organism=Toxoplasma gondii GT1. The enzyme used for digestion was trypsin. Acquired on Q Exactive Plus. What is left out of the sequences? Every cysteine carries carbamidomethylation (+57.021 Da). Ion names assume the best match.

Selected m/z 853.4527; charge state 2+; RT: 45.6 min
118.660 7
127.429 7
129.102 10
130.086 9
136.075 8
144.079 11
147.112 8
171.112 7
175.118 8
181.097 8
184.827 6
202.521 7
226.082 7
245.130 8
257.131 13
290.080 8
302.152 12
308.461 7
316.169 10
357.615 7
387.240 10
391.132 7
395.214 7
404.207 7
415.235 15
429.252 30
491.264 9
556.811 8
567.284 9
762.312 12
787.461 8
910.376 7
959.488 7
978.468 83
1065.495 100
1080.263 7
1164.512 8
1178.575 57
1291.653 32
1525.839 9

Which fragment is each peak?
- y9, 1065.50
- y8, 978.47
- y10, 1178.58
- y11, 1291.65
- internal AMIL, 429.25
- b4, 415.24
- b3, 302.15
- internal AMI, 316.17
- a4, 387.24
- y4, 567.28
- internal MI, 245.13
- imm Y, 136.08
- y1, 175.12
- b2, 171.11

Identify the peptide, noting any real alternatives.
VAMILLSPAQDQYTR
How sure: 0.99
Not ruled out: none